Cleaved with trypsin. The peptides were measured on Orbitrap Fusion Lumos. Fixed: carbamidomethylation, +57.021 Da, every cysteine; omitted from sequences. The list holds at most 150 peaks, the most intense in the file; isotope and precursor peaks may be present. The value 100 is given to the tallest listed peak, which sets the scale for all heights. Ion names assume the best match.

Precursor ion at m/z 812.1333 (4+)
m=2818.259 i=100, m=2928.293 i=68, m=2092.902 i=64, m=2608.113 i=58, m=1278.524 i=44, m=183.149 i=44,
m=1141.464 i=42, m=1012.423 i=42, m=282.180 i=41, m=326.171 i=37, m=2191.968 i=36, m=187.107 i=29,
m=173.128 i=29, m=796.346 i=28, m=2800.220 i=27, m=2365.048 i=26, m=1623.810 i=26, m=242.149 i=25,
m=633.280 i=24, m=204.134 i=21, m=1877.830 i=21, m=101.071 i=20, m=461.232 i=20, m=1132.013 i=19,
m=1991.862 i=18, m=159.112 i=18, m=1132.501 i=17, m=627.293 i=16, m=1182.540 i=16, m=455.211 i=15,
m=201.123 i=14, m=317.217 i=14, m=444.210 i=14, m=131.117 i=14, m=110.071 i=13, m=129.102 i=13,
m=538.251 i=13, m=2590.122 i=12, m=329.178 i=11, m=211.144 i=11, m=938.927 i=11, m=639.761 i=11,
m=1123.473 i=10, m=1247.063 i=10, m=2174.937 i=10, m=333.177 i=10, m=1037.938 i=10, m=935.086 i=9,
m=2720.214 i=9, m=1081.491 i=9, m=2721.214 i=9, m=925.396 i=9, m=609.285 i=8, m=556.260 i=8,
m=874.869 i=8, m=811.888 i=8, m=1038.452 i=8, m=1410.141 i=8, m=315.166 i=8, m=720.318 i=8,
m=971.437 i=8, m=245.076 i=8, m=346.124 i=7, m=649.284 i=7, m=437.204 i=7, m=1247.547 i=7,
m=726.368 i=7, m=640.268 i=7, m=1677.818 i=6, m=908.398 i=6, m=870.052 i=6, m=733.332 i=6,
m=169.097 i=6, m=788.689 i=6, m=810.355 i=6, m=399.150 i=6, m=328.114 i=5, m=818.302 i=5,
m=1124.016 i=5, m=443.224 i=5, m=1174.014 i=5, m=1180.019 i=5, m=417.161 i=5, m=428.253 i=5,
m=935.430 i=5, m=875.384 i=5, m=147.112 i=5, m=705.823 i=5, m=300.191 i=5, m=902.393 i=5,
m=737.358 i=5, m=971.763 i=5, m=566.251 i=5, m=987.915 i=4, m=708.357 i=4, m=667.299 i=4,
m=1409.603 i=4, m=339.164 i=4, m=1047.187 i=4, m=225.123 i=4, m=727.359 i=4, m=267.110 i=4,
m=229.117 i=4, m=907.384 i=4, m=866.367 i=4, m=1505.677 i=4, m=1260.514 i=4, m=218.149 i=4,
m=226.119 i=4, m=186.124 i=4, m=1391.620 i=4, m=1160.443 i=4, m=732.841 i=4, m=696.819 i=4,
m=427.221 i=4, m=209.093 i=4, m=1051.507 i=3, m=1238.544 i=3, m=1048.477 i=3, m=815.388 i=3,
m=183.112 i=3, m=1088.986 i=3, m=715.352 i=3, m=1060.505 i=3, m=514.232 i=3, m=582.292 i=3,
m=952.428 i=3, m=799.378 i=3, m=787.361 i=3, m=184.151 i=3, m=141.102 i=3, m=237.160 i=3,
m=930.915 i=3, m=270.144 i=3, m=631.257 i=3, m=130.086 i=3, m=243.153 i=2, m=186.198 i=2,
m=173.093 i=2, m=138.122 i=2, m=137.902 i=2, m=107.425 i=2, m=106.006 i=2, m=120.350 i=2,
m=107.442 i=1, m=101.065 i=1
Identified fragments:
y1 +K: 147.112
y2 +G: 204.134
y3 +E: 333.177
y4 +Q: 461.232
y6 +GD: 633.280
y7 +Y: 796.346
y8 +E: 925.396
y9 +S: 1012.423
y10 +E: 1141.464
y11 +H: 1278.524
y11(2+): 639.761
y12 +L: 1391.620
y14(2+) +NN: 810.355
y15(2+) +E: 874.869
y16(2+) +K: 938.927
y17 +D: 1991.862
y18 +T: 2092.902
y19 +V: 2191.968
y20(2+) +A: 1132.013
y21(2+) +T: 1182.540
y21(3+): 788.689
y22(2+) +E: 1247.063
y23 +D: 2608.113
y23(3+): 870.052
y25 +PL: 2818.259
y28(4+) +SIQ: 787.361
b2 +VS: 187.107
b3 +I: 300.191
b4 +Q: 428.253
y1-H2O: 129.102
y1-NH3: 130.086
y2-H2O: 186.124
y3-H2O: 315.166
y4-H2O: 443.224
y4-NH3: 444.210
y8-H2O: 907.384
y10-H2O: 1123.473
y11-H2O: 1260.514
y11-NH3(2+): 631.257
y15-NH3(2+): 866.367
y17-NH3(2+): 987.915
y18-H2O(2+): 1037.938
y18-NH3(2+): 1038.452
y19-NH3: 2174.937
y21-NH3(2+): 1174.014
y22-NH3(2+): 1238.544
y23-H2O: 2590.122
y25-H2O: 2800.220
y26-H2O: 2928.293
b2-H2O: 169.097
b3-H2O: 282.180
a2: 159.112
internal TA: 173.093
internal SI-CO: 173.128
internal SI-H2O: 183.112
internal PL-CO: 183.149
internal SI: 201.123
internal PL: 211.144
internal QP: 226.119
internal LD: 229.117
internal IQ: 242.149
internal DE: 245.076
internal HE: 267.110
internal PLD: 326.171
internal DET-H2O: 328.114
internal DET: 346.124
internal DETA: 417.161
internal PLDE: 455.211
internal PLDET: 556.260
imm Q: 101.071
imm H: 110.071
internal PL-CO M+1: 184.151
internal IQ M+1: 243.153
y11(2+) M+1: 640.268
Likeliest peptide: VSIQPLDETAVTDKENNLHESEYGDQEGK - 0.99
Mods: none
Chemical formula: C136H213N37O55
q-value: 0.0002
Order not fixed by the main ion series: P5-L6, G24-D25